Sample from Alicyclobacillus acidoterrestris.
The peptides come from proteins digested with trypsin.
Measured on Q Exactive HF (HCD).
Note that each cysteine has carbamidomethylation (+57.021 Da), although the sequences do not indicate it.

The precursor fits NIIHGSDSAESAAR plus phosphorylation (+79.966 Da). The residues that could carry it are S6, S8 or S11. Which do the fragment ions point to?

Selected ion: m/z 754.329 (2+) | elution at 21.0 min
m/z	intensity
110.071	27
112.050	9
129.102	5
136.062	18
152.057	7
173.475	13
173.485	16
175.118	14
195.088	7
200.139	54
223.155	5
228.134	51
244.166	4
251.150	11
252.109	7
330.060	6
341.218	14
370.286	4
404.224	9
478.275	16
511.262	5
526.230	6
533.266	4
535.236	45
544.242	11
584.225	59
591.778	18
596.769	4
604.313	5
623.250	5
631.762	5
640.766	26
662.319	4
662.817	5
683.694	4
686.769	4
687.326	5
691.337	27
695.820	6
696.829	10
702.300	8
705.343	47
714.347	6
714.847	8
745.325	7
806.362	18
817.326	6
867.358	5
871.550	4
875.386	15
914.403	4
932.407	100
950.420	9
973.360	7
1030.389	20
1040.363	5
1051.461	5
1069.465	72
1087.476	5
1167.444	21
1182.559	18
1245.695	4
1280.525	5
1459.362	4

The site turns out to be S6: NIIHGS[+79.9663]DSAESAAR. What is seen for y7 at 691.337, b6 at 702.300 and y8 at 806.362 fits S6 and does not fit S8. There is a fit between y4 at 404.224, y7 at 691.337 and y8 at 806.362 and S6, and none between y4 at 404.224, y7 at 691.337 and y8 at 806.362 and S11.

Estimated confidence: 0.99
Identified fragments:
Imm-H	110.071
y1	175.118
HG internal	195.088
a2	200.139
IH-CO internal	223.155
b2	228.134
IH internal	251.150
b3	341.218
y4	404.224
b4	478.275
y5	533.266
y11-H3PO4 2+	535.236
y11 2+	584.225
y12-H3PO4 2+	591.778
y6	604.313
b12-NH3 2+	623.250
b12 2+	631.762
y12 2+	640.766
y7	691.337
b6	702.300
precursor-H3PO4 2+	705.343
precursor-H2O 2+	745.325
y8	806.362
b7	817.326
y9-H3PO4	875.386
y10-H3PO4	932.407
y9	973.360
y10	1030.389
y11-H3PO4	1069.465
y11	1167.444
y12-H3PO4	1182.559
y12	1280.525